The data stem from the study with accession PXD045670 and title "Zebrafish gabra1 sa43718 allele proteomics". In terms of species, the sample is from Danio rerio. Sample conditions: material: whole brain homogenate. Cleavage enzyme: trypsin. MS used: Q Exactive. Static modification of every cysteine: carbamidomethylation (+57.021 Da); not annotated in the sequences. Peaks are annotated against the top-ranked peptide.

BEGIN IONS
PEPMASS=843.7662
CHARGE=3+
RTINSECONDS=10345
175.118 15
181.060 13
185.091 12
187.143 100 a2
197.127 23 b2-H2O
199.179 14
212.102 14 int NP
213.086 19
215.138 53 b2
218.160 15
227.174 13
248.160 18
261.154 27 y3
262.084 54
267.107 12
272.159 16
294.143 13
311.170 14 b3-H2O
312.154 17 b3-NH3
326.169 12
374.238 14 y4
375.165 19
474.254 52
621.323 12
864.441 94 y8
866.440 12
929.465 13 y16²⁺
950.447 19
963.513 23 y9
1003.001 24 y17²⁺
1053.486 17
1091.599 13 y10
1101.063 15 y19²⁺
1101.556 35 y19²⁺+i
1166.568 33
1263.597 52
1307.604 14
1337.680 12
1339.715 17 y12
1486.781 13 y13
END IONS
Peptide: TLNPVFNEQFTFKVPYTELGGK
Conf.: good, 90%
Next best: none close
Monoisotopic mass: 2528.2951 Da | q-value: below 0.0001 | Order not shown by the fragments: T1-L2, P4-V5, N7-Q9, T11-F12, P15-E18, G20-K22